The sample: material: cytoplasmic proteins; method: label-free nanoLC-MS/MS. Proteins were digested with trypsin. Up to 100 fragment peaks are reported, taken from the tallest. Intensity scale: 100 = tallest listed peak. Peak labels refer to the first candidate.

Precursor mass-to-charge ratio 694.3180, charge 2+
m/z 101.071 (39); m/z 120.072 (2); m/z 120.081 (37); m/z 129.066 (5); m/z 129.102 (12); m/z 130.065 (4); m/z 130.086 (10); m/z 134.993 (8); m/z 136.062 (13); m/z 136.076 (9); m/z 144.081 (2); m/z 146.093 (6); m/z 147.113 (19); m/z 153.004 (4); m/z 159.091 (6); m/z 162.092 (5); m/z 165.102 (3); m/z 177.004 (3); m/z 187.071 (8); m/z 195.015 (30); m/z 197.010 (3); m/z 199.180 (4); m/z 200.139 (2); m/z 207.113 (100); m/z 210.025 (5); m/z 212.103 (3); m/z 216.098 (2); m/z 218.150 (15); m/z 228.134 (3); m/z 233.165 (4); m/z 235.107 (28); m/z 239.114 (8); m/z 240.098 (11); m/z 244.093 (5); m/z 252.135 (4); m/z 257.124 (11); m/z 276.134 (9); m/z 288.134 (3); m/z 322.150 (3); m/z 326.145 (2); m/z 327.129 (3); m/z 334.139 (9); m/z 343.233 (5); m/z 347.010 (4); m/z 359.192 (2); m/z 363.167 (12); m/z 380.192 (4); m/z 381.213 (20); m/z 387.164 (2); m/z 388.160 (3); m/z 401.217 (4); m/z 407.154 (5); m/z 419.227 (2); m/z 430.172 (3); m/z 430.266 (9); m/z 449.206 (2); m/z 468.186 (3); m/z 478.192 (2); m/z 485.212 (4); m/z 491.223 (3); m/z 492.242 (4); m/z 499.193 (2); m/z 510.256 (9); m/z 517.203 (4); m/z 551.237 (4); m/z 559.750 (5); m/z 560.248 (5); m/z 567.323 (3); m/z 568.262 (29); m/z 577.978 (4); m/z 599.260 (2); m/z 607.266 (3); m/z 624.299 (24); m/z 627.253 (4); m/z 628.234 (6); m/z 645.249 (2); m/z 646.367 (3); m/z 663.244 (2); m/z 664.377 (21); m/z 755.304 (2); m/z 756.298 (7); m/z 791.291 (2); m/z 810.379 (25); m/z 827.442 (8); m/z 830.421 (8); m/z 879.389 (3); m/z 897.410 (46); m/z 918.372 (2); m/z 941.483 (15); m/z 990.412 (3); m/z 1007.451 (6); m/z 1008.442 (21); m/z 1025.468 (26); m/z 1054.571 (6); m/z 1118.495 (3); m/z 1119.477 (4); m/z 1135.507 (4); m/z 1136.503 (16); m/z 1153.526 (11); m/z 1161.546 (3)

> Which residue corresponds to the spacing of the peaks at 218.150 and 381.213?
The spacing of 163.063 matches tyrosine (Y), whose residue mass is 163.063.

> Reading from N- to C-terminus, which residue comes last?
K, that is, lysine.

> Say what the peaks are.
147.113 = y1+ +K | 218.150 = y2+ +A | 381.213 = y3+ +Y | 510.256 = y4+ +E | 624.299 = y5+ +N | 810.379 = y6+ +W | 897.410 = y7+ +S | 449.206 = y7++ | 1025.468 = y8+ +Q | 1153.526 = y9+ +Q | 235.107 = b2+ +SF | 363.167 = b3+ +Q | 491.223 = b4+ +Q | 129.102 = y1-H2O+ | 130.086 = y1-NH3+ | 200.139 = y2-H2O+ | 492.242 = y4-H2O+ | 607.266 = y5-NH3+ | 1007.451 = y8-H2O+ | 1008.442 = y8-NH3+ | 1135.507 = y9-H2O+ | 1136.503 = y9-NH3+ | 568.262 = y9-H2O++ | 560.248 = b5-H2O+ | 207.113 = a2+ | 216.098 = internal QS | 244.093 = internal NE | 257.124 = internal QQ | 276.134 = internal FQ | 388.160 = internal SWN | 407.154 = internal NEY | 430.172 = internal WNE | 478.192 = internal NEYA | 517.203 = internal SWNE | 101.071 = immonium Q | 120.081 = immonium F | 136.076 = immonium Y | 159.091 = immonium W

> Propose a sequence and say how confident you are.
SFQQSWNEYAK
P(correct): 99%

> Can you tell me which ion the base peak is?
What appears at m/z 207.113 is a2+, namely the first 2 residues (SF), charge 1+, minus CO.

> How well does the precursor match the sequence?
That is an error of +0.7 ppm, since the calculated m/z is 694.3175.